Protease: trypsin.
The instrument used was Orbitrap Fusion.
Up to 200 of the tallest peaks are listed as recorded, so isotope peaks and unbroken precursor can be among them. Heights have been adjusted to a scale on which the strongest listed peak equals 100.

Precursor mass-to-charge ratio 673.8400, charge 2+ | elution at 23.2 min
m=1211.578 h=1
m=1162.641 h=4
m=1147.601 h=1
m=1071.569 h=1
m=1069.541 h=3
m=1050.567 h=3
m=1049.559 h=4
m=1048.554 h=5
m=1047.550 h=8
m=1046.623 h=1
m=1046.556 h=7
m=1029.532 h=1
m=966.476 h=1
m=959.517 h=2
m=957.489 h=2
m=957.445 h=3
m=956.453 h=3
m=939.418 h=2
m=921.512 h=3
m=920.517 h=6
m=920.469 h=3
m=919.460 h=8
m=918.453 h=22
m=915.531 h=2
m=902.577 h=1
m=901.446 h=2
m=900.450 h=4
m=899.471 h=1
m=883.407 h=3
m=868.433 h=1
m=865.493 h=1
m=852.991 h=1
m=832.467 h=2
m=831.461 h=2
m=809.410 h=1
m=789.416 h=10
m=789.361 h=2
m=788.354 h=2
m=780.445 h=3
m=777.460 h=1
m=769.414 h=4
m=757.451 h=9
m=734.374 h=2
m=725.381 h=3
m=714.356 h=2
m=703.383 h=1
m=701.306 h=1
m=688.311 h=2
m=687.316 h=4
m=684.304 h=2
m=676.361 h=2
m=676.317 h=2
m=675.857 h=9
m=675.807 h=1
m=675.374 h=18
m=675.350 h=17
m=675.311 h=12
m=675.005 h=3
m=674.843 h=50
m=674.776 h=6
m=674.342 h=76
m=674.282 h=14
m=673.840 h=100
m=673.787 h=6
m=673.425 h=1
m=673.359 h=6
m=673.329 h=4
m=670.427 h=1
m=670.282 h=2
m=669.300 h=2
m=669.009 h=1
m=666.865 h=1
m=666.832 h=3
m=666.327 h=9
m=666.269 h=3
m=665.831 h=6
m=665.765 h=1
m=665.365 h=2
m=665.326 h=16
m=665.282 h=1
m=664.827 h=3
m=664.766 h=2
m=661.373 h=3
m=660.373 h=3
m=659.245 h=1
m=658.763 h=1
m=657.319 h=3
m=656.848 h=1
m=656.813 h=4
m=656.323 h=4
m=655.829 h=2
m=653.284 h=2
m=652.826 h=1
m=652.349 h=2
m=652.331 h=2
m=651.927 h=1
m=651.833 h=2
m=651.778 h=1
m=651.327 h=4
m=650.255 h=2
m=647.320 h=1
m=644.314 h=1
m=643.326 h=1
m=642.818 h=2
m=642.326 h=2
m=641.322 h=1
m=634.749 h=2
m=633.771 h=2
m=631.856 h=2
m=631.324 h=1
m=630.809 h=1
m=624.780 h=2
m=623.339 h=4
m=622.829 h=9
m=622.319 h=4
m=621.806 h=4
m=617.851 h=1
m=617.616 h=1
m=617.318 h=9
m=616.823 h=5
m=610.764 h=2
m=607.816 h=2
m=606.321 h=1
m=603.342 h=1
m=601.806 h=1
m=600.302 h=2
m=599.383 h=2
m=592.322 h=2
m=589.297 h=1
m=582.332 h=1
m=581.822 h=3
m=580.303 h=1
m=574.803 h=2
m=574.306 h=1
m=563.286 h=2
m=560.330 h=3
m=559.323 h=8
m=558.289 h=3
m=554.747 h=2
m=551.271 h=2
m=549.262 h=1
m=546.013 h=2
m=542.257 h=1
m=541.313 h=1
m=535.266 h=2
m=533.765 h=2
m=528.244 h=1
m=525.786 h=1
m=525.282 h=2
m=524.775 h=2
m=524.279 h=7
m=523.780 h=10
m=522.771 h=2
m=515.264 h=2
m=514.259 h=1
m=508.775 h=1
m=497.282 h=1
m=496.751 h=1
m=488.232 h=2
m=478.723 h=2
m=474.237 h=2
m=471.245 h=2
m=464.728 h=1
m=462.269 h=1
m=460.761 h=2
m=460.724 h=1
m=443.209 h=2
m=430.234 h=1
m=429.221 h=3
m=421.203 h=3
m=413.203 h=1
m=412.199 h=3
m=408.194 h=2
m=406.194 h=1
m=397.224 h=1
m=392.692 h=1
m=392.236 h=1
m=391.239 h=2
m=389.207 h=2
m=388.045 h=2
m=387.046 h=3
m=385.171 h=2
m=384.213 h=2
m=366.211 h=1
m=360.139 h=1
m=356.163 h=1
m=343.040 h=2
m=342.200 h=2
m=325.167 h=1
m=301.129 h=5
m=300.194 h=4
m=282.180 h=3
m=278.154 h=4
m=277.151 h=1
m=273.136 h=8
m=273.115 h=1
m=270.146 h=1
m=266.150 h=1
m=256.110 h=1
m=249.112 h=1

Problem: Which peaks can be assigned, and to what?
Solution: int. TPA (270.146), a2 (273.136), y2 (278.154), int. PAL (282.180), b2 (301.129), int. EET (360.139), y3 (391.239), b3-NH3 (412.199), b3-NH3+i (413.203), b3 (429.221), b7^2 (443.209), y4 (462.269), b8^2 (478.723), int. KEET (488.232), y9-NH3^2 (515.264), y9^2 (523.780), y9^2+i (524.279), b9^2 (535.266), y5 (559.323), y5+i (560.330), y10-H2O^2 (607.816), y10^2 (616.823), y6 (660.373), precursor-H2O^2 (664.827), precursor-NH3^2 (665.326), precursor-NH3^2+i (665.831), precursor-NH3^2+2i (666.327), precursor-NH3^2+3i (666.832), b5-H2O (669.300), b5-NH3 (670.282), precursor^2 (673.840), precursor^2+i (674.342), precursor^2+2i (674.843), precursor^2+3i (675.350), b5 (687.316), b6 (788.354), y7 (789.416), y8-H2O (900.450), y8-H2O+i (901.446), y8 (918.453), y8+i (919.460), y8+2i (920.469), b8-NH3 (939.418), b8 (956.453), y9-NH3 (1029.532), y9 (1046.556), b9 (1069.541)

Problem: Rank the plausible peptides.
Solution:
#1 NWKEETPALMK (firm)

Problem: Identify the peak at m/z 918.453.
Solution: You are looking at y8 at m/z 918.453, which corresponds to the last 8 residues (EETPALMK), charge 1+.

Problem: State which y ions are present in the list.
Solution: y2, y3, y4, y5, y6, y7, y8, y9 and y10.

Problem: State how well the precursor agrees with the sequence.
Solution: The mass error is -3.4 ppm, as the calculated m/z is 673.8423.

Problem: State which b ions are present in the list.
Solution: b2, b3, b5, b6, b7, b8 and b9.